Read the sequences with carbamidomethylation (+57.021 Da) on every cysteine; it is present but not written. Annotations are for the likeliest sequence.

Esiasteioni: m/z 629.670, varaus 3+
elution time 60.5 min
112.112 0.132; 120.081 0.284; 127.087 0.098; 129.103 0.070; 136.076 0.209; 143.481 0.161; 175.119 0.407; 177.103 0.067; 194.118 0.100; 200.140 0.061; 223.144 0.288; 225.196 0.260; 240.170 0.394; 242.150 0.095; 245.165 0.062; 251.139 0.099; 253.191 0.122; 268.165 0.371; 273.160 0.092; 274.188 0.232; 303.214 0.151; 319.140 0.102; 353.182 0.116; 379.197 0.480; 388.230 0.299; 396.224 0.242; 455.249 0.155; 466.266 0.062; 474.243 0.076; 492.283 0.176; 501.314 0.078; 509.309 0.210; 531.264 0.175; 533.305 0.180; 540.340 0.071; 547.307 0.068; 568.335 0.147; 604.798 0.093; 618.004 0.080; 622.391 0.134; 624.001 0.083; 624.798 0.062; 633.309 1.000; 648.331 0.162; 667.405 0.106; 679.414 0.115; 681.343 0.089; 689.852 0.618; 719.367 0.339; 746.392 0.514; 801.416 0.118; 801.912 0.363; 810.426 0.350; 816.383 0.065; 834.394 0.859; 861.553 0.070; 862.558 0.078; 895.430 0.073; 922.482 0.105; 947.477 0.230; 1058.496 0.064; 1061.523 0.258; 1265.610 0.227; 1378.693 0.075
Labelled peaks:
175.119,y1 +R
303.214,y2 +K
533.305,y4 +TE
648.331,y5 +D
719.367,y6 +A
834.394,y7 +D
947.477,y8 +I
474.243,y8(2+)
1061.523,y9 +N
531.264,y9(2+)
604.798,y10(2+) +F
1265.610,y11 +G
633.309,y11(2+)
1378.693,y12 +L
689.852,y12(2+)
746.392,y13(2+) +L
810.426,y14(2+) +Q
268.165,b2 +[+26.0157]-QL
396.224,b3 +Q
509.309,b4 +L
622.391,b5 +L
679.414,b6 +G
816.383,y7-18
624.798,y11-17(2+)
681.343,y12-17(2+)
801.416,y14-18(2+)
801.912,y14-17(2+)
251.139,b2-17
379.197,b3-17
492.283,b4-17
127.087,a1
240.170,a2
624.001,precursor-17(3+)
242.150,internal LQ
319.140,internal GFN
120.081,imm F
Suggested sequence: [+26.0157]-QLQLLGFNIDADTEKR
Probability: 0.70
Observed mass: 1885.988 Da

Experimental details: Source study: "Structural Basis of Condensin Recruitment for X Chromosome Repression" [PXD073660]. Species of origin: Caenorhabditis elegans. The sample: treatment: BS3 cross-linking; dose: 0.5 mM BS3; extract: in-gel trypsin digest of cross-linked bands. Protein digestion was performed with trypsin. Acquired on Orbitrap Ascend.